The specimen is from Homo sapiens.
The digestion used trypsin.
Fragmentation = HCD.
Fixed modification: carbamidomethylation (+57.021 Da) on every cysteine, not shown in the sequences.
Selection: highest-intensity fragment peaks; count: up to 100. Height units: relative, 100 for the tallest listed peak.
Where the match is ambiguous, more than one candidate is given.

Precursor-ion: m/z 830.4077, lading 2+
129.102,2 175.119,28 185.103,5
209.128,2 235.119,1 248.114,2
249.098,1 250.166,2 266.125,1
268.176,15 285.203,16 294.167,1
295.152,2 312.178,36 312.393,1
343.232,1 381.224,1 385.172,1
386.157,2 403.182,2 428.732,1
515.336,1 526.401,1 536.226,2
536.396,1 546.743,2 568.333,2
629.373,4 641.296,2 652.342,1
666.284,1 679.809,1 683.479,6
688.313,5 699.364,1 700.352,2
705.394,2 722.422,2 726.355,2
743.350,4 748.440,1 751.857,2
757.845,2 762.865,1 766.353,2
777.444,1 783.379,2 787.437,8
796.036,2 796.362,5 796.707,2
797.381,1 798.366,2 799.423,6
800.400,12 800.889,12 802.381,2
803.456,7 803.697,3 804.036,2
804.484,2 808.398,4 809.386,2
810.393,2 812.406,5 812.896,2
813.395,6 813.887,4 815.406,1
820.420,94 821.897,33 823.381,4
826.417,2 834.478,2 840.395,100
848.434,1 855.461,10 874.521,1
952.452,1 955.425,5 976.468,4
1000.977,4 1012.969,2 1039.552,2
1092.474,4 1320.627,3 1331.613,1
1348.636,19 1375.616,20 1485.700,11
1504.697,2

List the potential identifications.
1) KRPWHDGPGTSEHR (secure)

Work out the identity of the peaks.
y1 = 175.119 | b2-NH3 = 268.176 | b2 = 285.203 | y2-H2O = 294.167 | y2-NH3 = 295.152 | y2 = 312.178 | int(PWHD) = 536.226 | y10++ = 546.743 | b4 = 568.333 | y12++ = 688.313 | b5 = 705.394 | b13++ = 743.350 | y13-NH3++ = 757.845 | y13++ = 766.353 | y7 = 783.379 | b6 = 820.420 | precursor-NH3++ = 821.897 | y8 = 840.395 | y9 = 955.425 | y10 = 1092.474 | b12-NH3 = 1331.613 | b12 = 1348.636 | y12 = 1375.616 | b13 = 1485.700

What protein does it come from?
pre-mRNA 3' end processing protein WDR33 (WDR33, Q9C0J8), residues 1232 to 1245.

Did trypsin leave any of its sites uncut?
1 missed: after K1.

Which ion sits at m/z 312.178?
The ion y2 accounts for m/z 312.178: the last 2 residues (HR), charge 1+.

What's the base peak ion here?
The ion y8 accounts for m/z 840.395: the last 8 residues (GPGTSEHR), charge 1+.